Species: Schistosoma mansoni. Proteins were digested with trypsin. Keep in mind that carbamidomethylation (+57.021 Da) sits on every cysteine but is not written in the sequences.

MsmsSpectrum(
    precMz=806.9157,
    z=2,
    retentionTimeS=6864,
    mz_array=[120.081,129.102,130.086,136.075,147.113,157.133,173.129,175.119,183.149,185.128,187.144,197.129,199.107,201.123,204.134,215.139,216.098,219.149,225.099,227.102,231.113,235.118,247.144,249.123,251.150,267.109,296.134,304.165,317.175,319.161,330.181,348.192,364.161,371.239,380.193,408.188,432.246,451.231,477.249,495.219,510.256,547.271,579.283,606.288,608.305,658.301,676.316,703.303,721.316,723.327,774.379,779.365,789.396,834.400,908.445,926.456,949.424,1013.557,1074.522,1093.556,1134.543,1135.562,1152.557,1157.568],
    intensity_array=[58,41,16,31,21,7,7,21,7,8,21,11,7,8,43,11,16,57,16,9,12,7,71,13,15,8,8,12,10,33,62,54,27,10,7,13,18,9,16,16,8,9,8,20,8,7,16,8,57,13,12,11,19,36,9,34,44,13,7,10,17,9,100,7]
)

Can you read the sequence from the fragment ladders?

Taking the precursor at m/z 806.9157 with its charge of 2+, we get a neutral mass of 1611.817 Da.

The y series is read from the C-terminus and starts from water plus a proton (19.018):
y1 147.113: +128.095 = K
y2 204.134: +57.021 = G
y3 319.161: +115.027 = perhaps D
y4 432.246: +113.085 = L/I
y5 547.271: +115.025 = D
y6 676.316: +129.045 = E
y7 789.396: +113.080 = L/I
y8 926.456: +137.060 = H
y10 1152.557: +226.101 = a gap that may be E + P (this step gives no order)
Step from the last y ion to MH+: 460.27 = a stretch that the mass alone does not identify

b ladder, starting at 1.007 for a proton, read from the N-terminus:
b2 247.144: +246.137 = a gap that may be F + V (this step gives no order)
b3 348.192: +101.048 = T

Across the two ladders, b 348.192 to the complement of y 1152.557: 113.08 = L/I

Result: (246.137 Da)TL(226.101 Da)HLEDL(115.027 Da)GK, incomplete where a mass is shown. L = Leu or Ile.

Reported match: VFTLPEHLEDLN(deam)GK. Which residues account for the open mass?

VF weighs 246.137, for the gap of 246.137.
PE weighs 226.095, for the gap of 226.101.
N(deam) weighs 115.027, for the gap of 115.027.
Calculated mass 1611.814 Da; observed 1611.817 Da.

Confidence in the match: 0.99
Peak annotations: 147.113 y_1 | 204.134 y_2 | 319.161 y_3 | 432.246 y_4 | 547.271 y_5 | 676.316 y_6 | 789.396 y_7 | 926.456 y_8 | 1152.557 y_10 | 247.144 b_2 | 348.192 b_3 | 129.102 y_1-H2O | 130.086 y_1-NH3 | 658.301 y_6-H2O | 908.445 y_8-H2O | 1134.543 y_10-H2O | 330.181 b_3-H2O | 219.149 a_2 | 187.144 TL-CO internal | 197.129 TL-H2O internal | 199.107 PE-CO internal | 215.139 TL internal | 227.102 PE internal | 231.113 FT-H2O internal | 249.123 FT internal | 251.150 HL internal | 267.109 EH internal | 364.161 PEH internal | 380.193 EHL internal | 477.249 LPEH internal | 495.219 HLED internal | 606.288 PEHLE internal | 721.316 PEHLED internal | 120.081 imm(F)